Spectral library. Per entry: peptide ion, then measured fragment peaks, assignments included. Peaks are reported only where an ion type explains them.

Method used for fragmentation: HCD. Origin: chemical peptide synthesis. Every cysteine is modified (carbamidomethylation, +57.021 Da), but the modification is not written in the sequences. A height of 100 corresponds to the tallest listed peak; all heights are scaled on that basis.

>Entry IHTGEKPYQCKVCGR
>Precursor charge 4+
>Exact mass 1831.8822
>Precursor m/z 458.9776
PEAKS
110.072[1] <imm H>
223.156[3] <a2>
246.125[1] <y4++>
251.151[18] <b2>
352.199[2] <b3>
389.852[10] <y9+++>
392.172[4] <y3>
430.707[38] <y14++++>
430.958[32] <y14++++ M+1>
432.548[1] <y10+++>
448.223[2] <b11+++>
454.477[100] <p-H2O++++>
454.727[94] <p-NH3++++>
481.250[1] <b12+++>
491.241[3] <y4>
494.572[8] <y12+++>
528.254[83] <y13+++>
535.747[2] <y8++>
538.261[2] <b5>
573.941[11] <y14+++>
584.274[12] <y9++>
666.362[1] <b6>
//
Conf.: 99%